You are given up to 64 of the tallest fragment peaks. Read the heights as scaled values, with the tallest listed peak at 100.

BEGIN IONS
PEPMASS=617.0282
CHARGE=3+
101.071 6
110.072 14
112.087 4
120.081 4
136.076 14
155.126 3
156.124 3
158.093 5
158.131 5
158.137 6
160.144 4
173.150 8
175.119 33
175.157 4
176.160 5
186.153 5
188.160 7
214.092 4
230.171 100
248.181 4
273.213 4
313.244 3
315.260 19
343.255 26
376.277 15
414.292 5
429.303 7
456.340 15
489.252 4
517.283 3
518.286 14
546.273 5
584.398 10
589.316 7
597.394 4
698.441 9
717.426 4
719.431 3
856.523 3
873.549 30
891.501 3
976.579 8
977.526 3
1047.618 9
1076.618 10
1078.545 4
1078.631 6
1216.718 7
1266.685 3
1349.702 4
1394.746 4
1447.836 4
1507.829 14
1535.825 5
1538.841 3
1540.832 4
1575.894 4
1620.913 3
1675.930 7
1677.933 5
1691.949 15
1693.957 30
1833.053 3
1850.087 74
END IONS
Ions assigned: 175.119 [y1], 873.549 [y5], 343.255 [b1], 456.340 [b2], 584.398 [b3], 698.441 [b4], 1447.836 [b8], 1575.894 [b9], 158.093 [y1-NH3], 856.523 [y5-NH3], 315.260 [a1], 101.071 [imm. Q], 112.087 [imm. R-NH3], 136.076 [imm. Y], 230.171 [tag ion]
Potential peptides: {"(+229.16)-ILQNYDNK(+229.16)QVR": 0.99}
PTMs: a TMT 6/10/11-plex tag on the N-terminus and a TMT 6/10/11-plex tag on K8 | Chemical formula: C76[13C]8H139N21[15N]2O23 | Calculated monoisotopic mass: 1848.0623 Da | Precursor error: +0.2 ppm | Matched intensity: 43% | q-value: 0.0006 | Observed mass: 1848.063 Da

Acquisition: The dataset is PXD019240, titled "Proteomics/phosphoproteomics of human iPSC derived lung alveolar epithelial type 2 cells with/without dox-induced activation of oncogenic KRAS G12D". Material from Homo sapiens was analysed. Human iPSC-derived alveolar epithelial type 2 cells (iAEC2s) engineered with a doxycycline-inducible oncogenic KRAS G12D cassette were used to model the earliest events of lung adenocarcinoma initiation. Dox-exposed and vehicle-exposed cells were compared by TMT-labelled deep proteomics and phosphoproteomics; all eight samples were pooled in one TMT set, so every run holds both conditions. Experimental condition: strain: iPSC line with NKX2-1 GFP and SFTPC tdTomato reporters; material: iPSC-derived alveolar epithelial type 2 cells; genotype: doxycycline-inducible KRAS G12D in AAVS1; extract: whole proteome; tmt mix: doxycycline vs vehicle. Proteolytic enzyme: trypsin. The instrument used was Q Exactive HF-X. Fragments with a clear isotope pattern were recalculated as singly charged ions.